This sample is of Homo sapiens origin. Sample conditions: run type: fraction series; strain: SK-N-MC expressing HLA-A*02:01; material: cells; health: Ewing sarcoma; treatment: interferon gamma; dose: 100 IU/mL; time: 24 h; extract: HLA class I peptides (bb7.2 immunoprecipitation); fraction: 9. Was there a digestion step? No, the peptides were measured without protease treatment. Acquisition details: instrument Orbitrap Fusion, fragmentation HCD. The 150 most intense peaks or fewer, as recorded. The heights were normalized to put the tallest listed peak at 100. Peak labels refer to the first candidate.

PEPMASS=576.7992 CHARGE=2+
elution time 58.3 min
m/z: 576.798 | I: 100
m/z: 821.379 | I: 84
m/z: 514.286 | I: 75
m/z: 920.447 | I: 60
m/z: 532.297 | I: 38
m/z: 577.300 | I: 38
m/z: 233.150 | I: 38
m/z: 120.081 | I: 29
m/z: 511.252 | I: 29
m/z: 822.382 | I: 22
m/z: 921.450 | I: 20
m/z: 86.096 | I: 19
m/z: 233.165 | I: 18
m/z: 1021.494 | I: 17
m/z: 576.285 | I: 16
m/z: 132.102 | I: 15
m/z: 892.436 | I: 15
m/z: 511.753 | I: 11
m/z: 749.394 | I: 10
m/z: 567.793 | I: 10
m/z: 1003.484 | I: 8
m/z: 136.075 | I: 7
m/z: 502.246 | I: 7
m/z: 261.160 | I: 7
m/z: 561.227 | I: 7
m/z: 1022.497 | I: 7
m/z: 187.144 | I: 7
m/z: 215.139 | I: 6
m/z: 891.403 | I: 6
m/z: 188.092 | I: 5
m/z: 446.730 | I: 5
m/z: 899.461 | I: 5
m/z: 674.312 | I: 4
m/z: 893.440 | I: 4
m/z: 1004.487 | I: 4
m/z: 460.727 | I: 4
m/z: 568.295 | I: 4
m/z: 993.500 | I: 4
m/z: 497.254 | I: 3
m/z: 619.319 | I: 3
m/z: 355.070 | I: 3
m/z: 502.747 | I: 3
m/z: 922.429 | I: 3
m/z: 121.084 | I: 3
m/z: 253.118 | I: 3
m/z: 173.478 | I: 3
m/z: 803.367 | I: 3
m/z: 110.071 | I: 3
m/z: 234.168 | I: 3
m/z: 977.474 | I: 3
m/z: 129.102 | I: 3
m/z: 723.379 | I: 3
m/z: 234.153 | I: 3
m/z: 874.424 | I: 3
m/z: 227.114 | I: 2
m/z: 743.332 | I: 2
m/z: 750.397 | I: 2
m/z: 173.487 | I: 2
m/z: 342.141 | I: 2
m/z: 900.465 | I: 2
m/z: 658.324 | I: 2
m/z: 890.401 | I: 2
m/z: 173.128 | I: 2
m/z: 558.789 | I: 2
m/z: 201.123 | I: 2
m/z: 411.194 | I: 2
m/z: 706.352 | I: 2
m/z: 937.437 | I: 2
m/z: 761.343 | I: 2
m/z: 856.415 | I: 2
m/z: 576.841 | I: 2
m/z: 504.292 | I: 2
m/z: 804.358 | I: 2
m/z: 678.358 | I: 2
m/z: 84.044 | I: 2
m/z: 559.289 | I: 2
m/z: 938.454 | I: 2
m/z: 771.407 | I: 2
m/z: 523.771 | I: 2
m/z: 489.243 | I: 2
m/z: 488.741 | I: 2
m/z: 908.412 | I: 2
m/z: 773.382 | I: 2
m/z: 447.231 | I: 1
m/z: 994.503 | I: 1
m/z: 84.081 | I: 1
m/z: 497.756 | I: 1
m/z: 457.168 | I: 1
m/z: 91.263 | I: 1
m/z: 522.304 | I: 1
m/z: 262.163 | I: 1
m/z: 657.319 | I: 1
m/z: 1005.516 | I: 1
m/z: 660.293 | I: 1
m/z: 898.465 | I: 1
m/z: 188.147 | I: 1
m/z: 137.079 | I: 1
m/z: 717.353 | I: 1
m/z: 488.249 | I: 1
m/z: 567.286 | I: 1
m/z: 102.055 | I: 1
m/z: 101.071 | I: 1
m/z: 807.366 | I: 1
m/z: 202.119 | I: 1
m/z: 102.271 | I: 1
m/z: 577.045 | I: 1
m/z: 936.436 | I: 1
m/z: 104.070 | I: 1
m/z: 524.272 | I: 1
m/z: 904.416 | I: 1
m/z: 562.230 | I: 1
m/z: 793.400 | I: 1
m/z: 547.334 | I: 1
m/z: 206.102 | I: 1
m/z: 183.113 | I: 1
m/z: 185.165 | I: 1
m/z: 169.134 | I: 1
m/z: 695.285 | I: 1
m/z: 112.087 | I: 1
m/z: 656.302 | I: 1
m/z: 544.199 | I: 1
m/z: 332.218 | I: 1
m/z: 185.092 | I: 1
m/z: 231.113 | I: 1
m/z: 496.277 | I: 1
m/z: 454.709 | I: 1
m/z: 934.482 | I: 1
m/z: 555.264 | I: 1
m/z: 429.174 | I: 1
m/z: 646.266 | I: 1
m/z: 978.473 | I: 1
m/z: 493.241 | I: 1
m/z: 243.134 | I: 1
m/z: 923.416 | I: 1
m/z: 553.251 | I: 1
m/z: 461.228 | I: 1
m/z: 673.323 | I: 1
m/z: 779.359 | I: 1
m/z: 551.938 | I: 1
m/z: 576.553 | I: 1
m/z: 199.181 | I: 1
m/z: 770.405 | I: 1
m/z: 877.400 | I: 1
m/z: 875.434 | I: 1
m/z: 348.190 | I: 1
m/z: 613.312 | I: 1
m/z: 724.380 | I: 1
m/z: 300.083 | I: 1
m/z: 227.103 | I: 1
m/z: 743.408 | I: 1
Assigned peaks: 132.102 (y1 +L), 233.150 (y2 +T), 332.218 (y3 +V), 892.436 (y8), 1005.516 (y9 +L), 261.160 (b2 +FL), 348.190 (b3 +S), 504.292 (b4 +R), 619.319 (b5 +D), 706.352 (b6 +S), 821.379 (b7 +D), 411.194 (b7++), 920.447 (b8 +V), 460.727 (b8++), 1021.494 (b9 +T), 511.252 (b9++), 215.139 (y2-H2O), 874.424 (y8-H2O), 803.367 (b7-H2O), 804.358 (b7-NH3), 1003.484 (b9-H2O), 502.246 (b9-H2O++), 233.165 (a2), 678.358 (a6), 993.500 (a9), 567.793 (p-H2O++), 576.798 (p++), 173.128 (internal-LS-CO), 183.113 (internal-LS-H2O), 201.123 (internal-LS), 86.096 (imm(L/I)), 112.087 (imm(R-NH3)), 120.081 (imm(F)), 121.084 (imm(F) isotope), 234.153 (y2 isotope), 234.168 (a2 isotope), 262.163 (b2 isotope), 461.228 (b8++ isotope), 502.747 (b9-H2O++ isotope), 511.753 (b9++ isotope), 568.295 (p-H2O++ isotope), 577.300 (p++ isotope), 822.382 (b7 isotope), 875.434 (y8-H2O isotope), 893.440 (y8 isotope), 921.450 (b8 isotope), 994.503 (a9 isotope), 1004.487 (b9-H2O isotope), 1022.497 (b9 isotope)
Proposed peptide: FLSRDSDVTL [0.99]
Theoretical neutral mass: 1151.5823 Da | Intensity explained: 66% | Cleavages seen: 9 of 9 | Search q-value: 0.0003 | Source protein: Histone-lysine N-methyltransferase EHMT1 (EHMT1, Q9H9B1) | Taxon: Homo sapiens